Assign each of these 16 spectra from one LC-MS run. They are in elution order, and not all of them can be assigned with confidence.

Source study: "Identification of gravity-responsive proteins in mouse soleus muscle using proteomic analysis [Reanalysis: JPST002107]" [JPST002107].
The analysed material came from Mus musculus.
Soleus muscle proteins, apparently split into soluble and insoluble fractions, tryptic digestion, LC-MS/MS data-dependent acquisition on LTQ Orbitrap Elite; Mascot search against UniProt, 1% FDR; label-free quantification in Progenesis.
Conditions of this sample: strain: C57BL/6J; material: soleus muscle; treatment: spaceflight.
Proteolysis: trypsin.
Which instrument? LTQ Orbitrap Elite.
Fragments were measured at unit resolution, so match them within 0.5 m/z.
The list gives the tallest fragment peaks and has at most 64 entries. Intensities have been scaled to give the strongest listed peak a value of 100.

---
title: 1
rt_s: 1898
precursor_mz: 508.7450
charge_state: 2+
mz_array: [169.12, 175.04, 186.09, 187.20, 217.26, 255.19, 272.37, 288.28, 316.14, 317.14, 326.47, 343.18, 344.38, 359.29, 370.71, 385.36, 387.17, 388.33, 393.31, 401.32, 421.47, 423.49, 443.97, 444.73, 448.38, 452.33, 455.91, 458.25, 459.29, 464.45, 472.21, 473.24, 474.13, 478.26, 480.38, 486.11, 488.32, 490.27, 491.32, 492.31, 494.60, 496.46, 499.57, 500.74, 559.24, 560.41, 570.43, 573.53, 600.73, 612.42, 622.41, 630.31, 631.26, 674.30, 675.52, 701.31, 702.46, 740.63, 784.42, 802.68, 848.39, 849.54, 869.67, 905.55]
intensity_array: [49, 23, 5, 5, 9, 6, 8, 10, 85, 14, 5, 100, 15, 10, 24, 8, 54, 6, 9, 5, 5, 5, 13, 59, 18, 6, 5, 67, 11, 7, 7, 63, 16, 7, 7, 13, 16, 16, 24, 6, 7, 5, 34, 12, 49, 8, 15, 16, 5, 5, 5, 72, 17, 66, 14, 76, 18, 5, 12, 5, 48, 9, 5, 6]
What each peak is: nothing assigned
Possible peptides: not identified
Neutral mass: 1015.475 Da

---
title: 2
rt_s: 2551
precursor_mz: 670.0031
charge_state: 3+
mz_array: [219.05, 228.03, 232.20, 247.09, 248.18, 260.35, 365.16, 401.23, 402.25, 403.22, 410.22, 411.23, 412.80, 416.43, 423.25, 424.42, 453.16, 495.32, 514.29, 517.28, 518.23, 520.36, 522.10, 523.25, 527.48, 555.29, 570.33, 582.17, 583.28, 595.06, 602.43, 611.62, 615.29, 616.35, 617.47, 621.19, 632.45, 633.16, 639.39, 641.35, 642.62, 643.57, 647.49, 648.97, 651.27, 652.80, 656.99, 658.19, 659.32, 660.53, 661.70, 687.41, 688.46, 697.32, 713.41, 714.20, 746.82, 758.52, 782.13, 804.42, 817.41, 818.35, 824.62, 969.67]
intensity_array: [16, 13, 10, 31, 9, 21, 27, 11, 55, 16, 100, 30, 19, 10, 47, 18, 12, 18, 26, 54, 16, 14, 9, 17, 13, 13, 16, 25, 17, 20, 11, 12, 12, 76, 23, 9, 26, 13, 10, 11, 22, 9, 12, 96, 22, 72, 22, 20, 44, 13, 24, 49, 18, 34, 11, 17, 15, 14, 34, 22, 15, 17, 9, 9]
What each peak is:
- y4, 402.25
- y5, 517.28
- y6, 616.35
- y7, 687.41
- y8, 824.62
- y11++, 520.36
- y13++, 656.99
- y14++, 713.41
- y15++, 782.13
- y16++, 817.41
- b8, 969.67
- b13++, 697.32
- b2 or y2-H2O, 228.03
- y4 isotope, 403.22
- y5 isotope, 518.23
- y6 isotope, 617.47
- y7 isotope, 688.46
Possible peptides: {"INM[Oxidation]AHLC[Carbamidomethyl]IAGSHAVN[Deamidated]GVAR": "fairly high"}
Calculated mass: 2006.9778 Da
Neutral mass: 2006.987 Da

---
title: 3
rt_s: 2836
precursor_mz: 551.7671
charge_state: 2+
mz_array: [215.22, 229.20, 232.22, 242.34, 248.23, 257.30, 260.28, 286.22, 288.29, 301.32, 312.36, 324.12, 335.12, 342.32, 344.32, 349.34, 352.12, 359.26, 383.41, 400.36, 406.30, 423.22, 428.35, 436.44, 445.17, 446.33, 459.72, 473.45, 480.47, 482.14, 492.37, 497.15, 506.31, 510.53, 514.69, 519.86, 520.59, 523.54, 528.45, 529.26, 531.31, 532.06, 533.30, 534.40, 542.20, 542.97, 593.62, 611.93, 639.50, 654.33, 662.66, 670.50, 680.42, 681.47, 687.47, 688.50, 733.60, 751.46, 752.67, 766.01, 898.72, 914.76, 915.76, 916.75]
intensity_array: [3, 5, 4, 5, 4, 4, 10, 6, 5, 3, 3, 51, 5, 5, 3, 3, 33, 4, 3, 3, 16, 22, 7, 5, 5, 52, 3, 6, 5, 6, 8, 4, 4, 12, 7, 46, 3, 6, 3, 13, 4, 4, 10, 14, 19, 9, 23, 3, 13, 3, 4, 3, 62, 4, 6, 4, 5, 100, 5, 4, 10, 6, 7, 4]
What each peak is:
- y2, 248.23
- y3, 349.34
- y4, 446.33
- y6, 680.42
- y7, 751.46
- y8, 898.72
- b2, 352.12
- b3, 423.22
- y4-H2O, 428.35
- b4-H2O, 492.37
- a2, 324.12
- y6 isotope, 681.47
Possible peptides: {"[Carbamidomethyl]-M[Oxidation]FASFPTTK": "fairly high"}
Calculated mass: 1101.5165 Da
Neutral mass: 1101.520 Da

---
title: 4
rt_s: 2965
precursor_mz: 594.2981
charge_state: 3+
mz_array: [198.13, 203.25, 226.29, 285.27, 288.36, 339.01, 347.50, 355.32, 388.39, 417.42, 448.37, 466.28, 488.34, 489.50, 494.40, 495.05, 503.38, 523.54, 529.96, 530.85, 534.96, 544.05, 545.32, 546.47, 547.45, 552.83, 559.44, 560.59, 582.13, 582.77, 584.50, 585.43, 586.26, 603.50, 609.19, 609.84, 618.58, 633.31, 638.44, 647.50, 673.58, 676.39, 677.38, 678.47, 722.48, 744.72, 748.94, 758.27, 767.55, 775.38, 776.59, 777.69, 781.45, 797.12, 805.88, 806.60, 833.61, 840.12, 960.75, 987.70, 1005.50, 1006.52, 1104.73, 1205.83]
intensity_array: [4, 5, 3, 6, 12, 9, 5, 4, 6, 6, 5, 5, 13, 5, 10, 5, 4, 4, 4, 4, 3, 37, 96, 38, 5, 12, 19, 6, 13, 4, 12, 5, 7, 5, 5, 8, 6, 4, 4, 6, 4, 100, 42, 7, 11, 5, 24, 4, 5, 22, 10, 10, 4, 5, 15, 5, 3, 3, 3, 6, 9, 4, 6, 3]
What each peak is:
- y4, 448.37
- y14++, 805.88
- b5, 676.39
- b6, 775.38
- b9, 1104.73
- b9++, 552.83
- b10++, 603.50
- y5-NH3, 559.44
- b9-H2O++, 544.05
- b5++ or y6++, 339.01
- y5-NH3 isotope, 560.59
Possible peptides: {"[Carbamidomethyl]-LINDYVSNQTQGMIK": "very low"}
Neutral mass: 1779.872 Da

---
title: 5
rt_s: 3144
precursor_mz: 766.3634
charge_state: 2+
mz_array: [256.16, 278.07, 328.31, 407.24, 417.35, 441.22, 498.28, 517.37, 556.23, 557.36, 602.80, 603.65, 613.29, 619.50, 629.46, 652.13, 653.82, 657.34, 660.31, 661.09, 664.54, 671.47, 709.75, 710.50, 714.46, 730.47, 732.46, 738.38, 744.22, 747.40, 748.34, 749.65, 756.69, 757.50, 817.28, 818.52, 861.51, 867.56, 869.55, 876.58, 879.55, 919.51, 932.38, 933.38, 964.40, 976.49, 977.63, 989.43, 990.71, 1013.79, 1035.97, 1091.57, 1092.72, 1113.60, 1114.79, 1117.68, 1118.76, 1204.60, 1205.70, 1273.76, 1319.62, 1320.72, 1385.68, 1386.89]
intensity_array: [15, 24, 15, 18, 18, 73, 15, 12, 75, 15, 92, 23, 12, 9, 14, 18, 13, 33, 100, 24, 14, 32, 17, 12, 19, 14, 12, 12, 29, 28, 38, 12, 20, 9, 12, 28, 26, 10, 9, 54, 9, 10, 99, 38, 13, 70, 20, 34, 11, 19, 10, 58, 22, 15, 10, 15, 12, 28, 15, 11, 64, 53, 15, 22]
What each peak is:
- y2, 278.07
- y3, 441.22
- y4, 556.23
- y5, 671.47
- y6, 818.52
- y7, 932.38
- y8, 1117.68
- y9, 1204.60
- y9++, 602.80
- y10, 1319.62
- y10++, 660.31
- b3, 328.31
- b6, 714.46
- b7, 861.51
- b8, 976.49
- b9, 1091.57
- b11, 1385.68
- y4 isotope, 557.36
- y7 isotope, 933.38
- b8 isotope, 977.63
- b9 isotope, 1092.72
- y8 isotope, 1118.76
- y9 isotope, 1205.70
- y10 isotope, 1320.72
Possible peptides: {"LVDSK[Carbamidomethyl]NFDDYMK": "medium"}
Neutral mass: 1530.712 Da

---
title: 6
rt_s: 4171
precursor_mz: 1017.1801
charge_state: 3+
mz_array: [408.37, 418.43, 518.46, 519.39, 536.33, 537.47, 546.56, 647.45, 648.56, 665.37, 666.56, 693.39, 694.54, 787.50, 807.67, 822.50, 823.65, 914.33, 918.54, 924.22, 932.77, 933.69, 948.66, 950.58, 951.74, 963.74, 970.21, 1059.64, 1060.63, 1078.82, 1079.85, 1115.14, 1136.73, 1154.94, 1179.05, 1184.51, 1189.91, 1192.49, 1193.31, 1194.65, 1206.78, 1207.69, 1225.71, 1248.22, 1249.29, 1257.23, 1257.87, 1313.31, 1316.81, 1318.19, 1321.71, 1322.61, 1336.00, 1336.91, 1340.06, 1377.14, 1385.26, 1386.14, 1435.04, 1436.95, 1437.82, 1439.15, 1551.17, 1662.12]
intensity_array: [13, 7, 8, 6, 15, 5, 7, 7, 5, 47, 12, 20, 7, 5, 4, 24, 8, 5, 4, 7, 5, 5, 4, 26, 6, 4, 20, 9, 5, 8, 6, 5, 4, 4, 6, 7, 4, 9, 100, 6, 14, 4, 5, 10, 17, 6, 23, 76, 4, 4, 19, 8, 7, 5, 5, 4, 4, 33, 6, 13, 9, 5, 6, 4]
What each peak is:
- y4, 418.43
- y5, 546.56
- y6, 693.39
- y7, 822.50
- y8, 950.58
- y9, 1078.82
- y10, 1206.78
- y12, 1436.95
- y21++, 1192.49
- y22++, 1257.23
- y24++, 1385.26
- b4, 408.37
- b5, 536.33
- b6, 665.37
- b11, 1136.73
- y22-H2O++, 1248.22
- b5-H2O, 518.46
- b6-H2O, 647.45
- b5 isotope, 537.47
- b6 isotope, 666.56
- y6 isotope, 694.54
- y7 isotope, 823.65
- y8 isotope, 951.74
- y9 isotope, 1079.85
- y10 isotope, 1207.69
Possible peptides: {"AAHKQEPGLGFSFELTEQQKEFQATAR isolated at M+1": "low", "AAHKQEPGLGFSFELTEQ[Deamidated]QKEFQATAR": "very low", "AAHKQEPGLGFSFELTEQQ[Deamidated]KEFQATAR": "very low"}
Neutral mass: 3048.518 Da (M+1 peak)

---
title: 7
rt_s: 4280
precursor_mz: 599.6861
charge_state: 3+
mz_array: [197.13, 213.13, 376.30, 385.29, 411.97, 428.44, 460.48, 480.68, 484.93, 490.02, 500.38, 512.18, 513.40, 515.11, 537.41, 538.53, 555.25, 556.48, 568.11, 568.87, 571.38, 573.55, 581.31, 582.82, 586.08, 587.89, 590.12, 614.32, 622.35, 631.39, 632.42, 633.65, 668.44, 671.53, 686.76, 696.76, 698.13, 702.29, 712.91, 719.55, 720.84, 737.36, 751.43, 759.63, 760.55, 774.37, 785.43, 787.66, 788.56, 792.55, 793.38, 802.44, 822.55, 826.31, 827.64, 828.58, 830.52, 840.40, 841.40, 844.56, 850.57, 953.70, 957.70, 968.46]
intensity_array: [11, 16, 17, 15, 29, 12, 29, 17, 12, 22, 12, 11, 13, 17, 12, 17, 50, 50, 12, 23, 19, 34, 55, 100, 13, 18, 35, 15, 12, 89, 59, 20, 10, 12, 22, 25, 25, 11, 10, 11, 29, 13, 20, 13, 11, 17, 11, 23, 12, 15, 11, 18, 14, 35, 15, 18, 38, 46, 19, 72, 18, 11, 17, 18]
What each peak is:
- y3, 460.48
- y4, 573.55
- y5, 686.76
- y6, 787.66
- y7, 844.56
- y8, 957.70
- y9++, 515.11
- y11++, 622.35
- y12++, 671.53
- y14++, 802.44
- y15++, 830.52
- b5, 555.25
- b6, 668.44
- b8, 840.40
- b9, 953.70
- b15++, 826.31
- y7-NH3, 827.64
- b5-H2O, 537.41
- b7-H2O, 751.43
- b8-H2O++, 411.97
- y6 isotope, 788.56
- b8 isotope, 841.40
Possible peptides: {"HGC[Carbamidomethyl]TVLTALGTILK[Carbamidomethyl]KK": "very low", "HGC[Carbamidomethyl]TVLTALGTILKK[Carbamidomethyl]K": "very low"}
Positional isomers that this scan does not fully resolve.
Neutral mass: 1796.036 Da

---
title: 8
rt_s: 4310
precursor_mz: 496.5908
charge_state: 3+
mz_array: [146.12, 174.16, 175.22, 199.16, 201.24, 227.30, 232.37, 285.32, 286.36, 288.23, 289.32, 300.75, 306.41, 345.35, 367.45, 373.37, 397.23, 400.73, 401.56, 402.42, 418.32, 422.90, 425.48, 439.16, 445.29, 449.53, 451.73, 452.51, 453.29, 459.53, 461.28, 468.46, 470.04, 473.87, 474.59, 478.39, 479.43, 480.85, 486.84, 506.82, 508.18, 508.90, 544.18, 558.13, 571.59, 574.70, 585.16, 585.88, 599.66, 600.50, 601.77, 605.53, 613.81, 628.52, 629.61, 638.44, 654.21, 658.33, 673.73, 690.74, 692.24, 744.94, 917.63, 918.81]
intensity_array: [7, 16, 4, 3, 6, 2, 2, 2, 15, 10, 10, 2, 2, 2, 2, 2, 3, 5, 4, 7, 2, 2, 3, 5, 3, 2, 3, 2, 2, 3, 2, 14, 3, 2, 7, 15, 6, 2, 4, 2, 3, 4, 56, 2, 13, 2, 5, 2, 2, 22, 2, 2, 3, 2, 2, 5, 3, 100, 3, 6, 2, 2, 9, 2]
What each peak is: nothing assigned
Possible peptides: no peptide assigned
Neutral mass: 1486.751 Da

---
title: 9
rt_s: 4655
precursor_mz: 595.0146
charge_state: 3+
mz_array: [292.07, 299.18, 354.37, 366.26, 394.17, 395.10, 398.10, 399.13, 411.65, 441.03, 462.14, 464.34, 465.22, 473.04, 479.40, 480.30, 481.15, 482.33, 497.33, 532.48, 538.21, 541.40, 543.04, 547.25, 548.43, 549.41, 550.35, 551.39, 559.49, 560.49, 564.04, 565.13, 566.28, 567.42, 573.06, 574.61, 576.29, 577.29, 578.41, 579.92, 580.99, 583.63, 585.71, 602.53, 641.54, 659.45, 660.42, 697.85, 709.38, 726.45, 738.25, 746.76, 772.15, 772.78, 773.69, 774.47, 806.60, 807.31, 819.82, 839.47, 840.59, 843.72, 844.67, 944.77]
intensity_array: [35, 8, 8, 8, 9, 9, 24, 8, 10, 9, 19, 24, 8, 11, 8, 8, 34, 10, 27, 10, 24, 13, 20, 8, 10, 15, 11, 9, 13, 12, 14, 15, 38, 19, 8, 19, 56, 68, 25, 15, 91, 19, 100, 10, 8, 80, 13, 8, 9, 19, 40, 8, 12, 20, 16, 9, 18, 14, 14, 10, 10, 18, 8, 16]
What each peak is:
- y5, 602.53
- y6, 659.45
- y7, 772.78
- y8, 843.72
- y9, 944.77
- y9++, 473.04
- y14++, 738.25
- y15++, 806.60
- b3, 366.26
- b6, 726.45
- b7, 839.47
- y6-H2O, 641.54
- y6 isotope, 660.42
- y8 isotope, 844.67
Possible peptides: {"K[Carbamyl]HGC[Carbamidomethyl]TVLTALGTILKK": "fairly high", "[Carbamyl]-KHGC[Carbamidomethyl]TVLTALGTILKK": "very low"}
Positional isomers that this scan does not fully resolve.
Calculated mass: 1782.0186 Da
Neutral mass: 1782.022 Da

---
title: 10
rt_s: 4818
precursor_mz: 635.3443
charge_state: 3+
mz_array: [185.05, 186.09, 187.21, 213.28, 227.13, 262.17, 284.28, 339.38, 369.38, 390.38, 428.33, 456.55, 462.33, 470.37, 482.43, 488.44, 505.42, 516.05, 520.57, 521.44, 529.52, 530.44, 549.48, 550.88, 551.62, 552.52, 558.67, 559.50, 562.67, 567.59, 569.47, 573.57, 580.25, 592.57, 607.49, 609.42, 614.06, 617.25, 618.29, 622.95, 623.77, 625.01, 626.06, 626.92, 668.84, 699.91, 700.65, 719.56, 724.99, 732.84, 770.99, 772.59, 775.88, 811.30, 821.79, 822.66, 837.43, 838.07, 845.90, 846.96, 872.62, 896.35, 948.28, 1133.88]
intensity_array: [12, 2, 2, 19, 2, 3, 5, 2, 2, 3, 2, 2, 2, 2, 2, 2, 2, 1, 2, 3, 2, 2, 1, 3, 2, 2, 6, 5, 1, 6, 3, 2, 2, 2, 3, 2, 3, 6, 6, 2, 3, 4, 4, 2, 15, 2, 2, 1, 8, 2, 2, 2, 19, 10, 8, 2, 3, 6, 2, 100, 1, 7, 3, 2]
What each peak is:
- y8, 1133.88
- y8++, 567.59
- y9++, 625.01
- y11++, 724.99
- y12++, 775.88
- y13++, 811.30
- y15++, 896.35
- b2, 213.28
- b3, 284.28
- b5, 456.55
- b6, 569.47
- a2, 185.05
Possible peptides: {"IVAATLSDPE[Carbamidomethyl]LFKEWK": "low", "IVAATLSDPELFK[Carbamidomethyl]EWK": "very low"}
Positional isomers that this scan does not fully resolve.
Neutral mass: 1903.011 Da

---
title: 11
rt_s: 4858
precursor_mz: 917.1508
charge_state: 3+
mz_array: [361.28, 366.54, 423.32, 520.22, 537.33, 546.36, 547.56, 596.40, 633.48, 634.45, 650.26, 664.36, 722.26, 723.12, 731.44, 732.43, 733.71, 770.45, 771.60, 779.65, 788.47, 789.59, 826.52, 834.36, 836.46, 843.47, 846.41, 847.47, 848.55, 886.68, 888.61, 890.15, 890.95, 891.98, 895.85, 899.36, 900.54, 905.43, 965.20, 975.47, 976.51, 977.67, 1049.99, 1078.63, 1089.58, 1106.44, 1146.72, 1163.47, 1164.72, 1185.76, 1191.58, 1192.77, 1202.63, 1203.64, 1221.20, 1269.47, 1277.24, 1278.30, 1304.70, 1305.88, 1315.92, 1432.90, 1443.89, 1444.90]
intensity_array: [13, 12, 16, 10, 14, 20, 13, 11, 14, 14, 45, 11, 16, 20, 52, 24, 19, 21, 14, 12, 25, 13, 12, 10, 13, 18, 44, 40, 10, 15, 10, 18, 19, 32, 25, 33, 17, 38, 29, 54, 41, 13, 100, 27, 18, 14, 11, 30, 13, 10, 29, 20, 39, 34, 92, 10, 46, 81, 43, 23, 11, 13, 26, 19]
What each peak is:
- y7, 731.44
- y8, 846.41
- b4, 423.32
- b7, 722.26
- b11, 1185.76
- b14++ or b8, 779.65
Possible peptides: {"LVPIIEGGSYRVWSDTQDLVLDGSK isolated at M+2": "medium"}
Neutral mass: 2748.431 Da (M+2 peak)

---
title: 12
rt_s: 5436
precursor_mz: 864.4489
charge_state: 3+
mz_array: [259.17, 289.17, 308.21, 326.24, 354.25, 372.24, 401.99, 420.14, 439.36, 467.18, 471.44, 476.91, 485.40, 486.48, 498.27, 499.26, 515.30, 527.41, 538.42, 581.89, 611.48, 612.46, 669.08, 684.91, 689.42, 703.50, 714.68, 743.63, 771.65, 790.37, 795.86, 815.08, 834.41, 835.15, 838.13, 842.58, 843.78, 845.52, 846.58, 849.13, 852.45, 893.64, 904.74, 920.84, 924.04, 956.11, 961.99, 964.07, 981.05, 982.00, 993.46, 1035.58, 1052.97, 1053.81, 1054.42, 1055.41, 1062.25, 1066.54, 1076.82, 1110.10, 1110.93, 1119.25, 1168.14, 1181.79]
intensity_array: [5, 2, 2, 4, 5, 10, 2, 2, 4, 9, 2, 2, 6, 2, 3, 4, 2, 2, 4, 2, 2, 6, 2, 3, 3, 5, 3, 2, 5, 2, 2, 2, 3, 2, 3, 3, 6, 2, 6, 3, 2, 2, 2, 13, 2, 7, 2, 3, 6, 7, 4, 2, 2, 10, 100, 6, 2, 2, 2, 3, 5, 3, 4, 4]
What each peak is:
- y15++, 920.84
- y16++, 956.11
- y18++, 1054.42
- b2, 259.17
- b3, 372.24
- b4, 485.40
- b9, 1035.58
- b19++, 1110.10
- b3-H2O, 354.25
- b4-H2O, 467.18
- b4 isotope, 486.48
Possible peptides: {"EEIIPVAPE[Carbamidomethyl]YDKSGEYPFPLIK": "very low", "EEIIPVAPEYDK[Carbamidomethyl]SGEYPFPLIK": "very low", "EEIIPVAPEYD[Carbamidomethyl]KSGEYPFPLIK": "very low", "EEIIPVAPEYDKSGE[Carbamidomethyl]YPFPLIK": "very low"}
Positional isomers that this scan does not fully resolve.
Neutral mass: 2590.325 Da

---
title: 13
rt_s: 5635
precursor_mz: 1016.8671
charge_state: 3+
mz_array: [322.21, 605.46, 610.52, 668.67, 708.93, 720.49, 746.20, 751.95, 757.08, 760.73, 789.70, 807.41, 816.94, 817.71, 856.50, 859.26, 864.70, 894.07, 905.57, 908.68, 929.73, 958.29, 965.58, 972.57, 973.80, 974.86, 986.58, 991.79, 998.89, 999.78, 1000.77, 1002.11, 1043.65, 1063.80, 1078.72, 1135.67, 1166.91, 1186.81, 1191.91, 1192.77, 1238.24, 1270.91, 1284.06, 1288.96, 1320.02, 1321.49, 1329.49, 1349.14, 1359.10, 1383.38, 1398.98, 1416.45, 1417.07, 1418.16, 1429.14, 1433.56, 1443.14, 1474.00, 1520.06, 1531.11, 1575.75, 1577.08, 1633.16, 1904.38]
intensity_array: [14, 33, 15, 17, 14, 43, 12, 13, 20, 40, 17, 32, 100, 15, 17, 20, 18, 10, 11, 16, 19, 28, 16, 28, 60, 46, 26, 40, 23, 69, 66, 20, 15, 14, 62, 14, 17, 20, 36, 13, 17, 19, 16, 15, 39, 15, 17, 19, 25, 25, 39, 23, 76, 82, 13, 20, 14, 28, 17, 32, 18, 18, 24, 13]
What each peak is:
- y5, 605.46
- y6, 720.49
- y7, 807.41
- y9, 991.79
- y10, 1078.72
- y11, 1191.91
- y13, 1320.02
- y14, 1417.07
- b15, 1520.06
- b15++, 760.73
- b16, 1633.16
- b16++, 816.94
- b18++, 894.07
- b19++, 929.73
- b28++, 1383.38
- y7-H2O, 789.70
- y14-H2O, 1398.98
- b10-NH3, 908.68
- b29-H2O++, 1443.14
- y20+++ or y14++, 708.93
- y18++ or b11-NH3, 965.58
- y11 isotope, 1192.77
- y14 isotope, 1418.16
Possible peptides: {"KVADALANAAGHLDD[Carbamidomethyl]LPGALSALSDLHAHK": "very low", "[Carbamidomethyl]-KVADALANAAGHLDDLPGALSALSDLHAHK": "very low", "KVADALANAAGHLD[Carbamidomethyl]DLPGALSALSDLHAHK": "very low"}
Positional isomers that this scan does not fully resolve.
Neutral mass: 3047.579 Da

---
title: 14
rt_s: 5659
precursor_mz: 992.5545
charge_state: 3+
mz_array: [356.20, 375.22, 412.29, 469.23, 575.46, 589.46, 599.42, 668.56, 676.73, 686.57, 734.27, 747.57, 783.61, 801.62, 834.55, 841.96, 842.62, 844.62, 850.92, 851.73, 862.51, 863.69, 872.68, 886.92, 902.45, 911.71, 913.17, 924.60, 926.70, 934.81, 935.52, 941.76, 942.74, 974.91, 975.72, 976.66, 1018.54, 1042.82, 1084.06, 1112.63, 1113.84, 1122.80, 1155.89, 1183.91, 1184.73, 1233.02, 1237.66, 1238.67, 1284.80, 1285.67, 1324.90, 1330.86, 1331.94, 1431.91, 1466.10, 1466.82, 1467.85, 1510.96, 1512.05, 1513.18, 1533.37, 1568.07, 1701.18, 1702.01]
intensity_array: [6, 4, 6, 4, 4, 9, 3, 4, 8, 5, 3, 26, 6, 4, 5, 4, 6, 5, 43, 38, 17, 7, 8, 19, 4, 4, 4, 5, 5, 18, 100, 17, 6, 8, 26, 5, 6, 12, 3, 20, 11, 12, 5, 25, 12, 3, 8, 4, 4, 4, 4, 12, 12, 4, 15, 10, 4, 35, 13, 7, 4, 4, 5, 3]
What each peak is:
- y7, 844.62
- y8, 941.76
- y9, 1042.82
- y10, 1155.89
- y11, 1284.80
- y13, 1510.96
- b8, 834.55
- b13, 1466.10
- b18++, 1018.54
- y8 isotope, 942.74
- y11 isotope, 1285.67
- y13 isotope, 1512.05
Possible peptides: {"VLVAQHDAYK[Carbamidomethyl]GLLPEELTPLILETQK": "very low", "VLVAQH[Carbamidomethyl]DAYKGLLPEELTPLILETQK": "very low", "[Carbamidomethyl]-VLVAQHDAYKGLLPEELTPLILETQK": "very low"}
Positional isomers that this scan does not fully resolve.
Neutral mass: 2974.642 Da

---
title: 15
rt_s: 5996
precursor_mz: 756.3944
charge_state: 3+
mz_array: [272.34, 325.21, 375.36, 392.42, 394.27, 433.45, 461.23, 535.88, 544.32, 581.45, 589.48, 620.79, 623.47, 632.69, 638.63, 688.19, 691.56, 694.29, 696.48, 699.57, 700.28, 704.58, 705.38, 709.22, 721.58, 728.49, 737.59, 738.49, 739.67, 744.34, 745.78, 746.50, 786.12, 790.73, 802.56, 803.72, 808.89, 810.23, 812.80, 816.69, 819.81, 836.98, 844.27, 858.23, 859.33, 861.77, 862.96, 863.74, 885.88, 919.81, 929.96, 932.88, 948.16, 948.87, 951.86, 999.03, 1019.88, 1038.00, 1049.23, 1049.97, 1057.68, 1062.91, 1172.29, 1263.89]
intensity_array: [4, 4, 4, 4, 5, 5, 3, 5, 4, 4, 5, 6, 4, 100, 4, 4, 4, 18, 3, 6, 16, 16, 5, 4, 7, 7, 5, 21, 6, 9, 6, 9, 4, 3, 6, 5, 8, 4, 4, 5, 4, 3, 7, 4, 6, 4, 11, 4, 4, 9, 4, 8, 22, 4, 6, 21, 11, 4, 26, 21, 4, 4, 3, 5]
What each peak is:
- y4, 544.32
- y15++, 919.81
- y16++, 948.16
- y16+++, 632.69
- y18++, 1049.23
Possible peptides: {"AVTTGLQEYVEAVSFQHFIK": "very low"}
Neutral mass: 2266.161 Da

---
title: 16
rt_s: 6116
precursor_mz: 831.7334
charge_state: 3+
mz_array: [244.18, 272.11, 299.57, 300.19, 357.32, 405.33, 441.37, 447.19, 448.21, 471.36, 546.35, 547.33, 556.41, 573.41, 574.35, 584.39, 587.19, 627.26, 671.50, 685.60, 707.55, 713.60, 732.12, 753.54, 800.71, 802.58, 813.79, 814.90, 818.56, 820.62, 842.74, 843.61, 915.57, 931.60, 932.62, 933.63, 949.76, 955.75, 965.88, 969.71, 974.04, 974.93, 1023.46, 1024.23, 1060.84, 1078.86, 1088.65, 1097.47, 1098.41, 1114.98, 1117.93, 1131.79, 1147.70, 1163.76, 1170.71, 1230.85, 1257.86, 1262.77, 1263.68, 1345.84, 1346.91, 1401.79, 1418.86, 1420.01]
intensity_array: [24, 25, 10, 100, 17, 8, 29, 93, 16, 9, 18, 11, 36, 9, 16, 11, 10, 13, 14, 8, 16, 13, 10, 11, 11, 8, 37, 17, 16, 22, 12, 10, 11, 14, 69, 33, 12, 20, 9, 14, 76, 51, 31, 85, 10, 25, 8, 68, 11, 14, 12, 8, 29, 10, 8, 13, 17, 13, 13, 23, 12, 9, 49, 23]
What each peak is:
- y3, 441.37
- y4, 556.41
- y5, 671.50
- y6, 818.56
- y7, 932.62
- y8, 1060.84
- y9, 1147.70
- y10, 1262.77
- y16++, 974.04
- y17++, 1023.46
- y18++, 1097.47
- y18+++, 732.12
- b17++, 969.71
- y7-NH3, 915.57
- y7 isotope, 933.63
Possible peptides: {"[Carbamyl]-ADAFVGTWKLVDSKNFDDYMK": "medium"}
Neutral mass: 2492.178 Da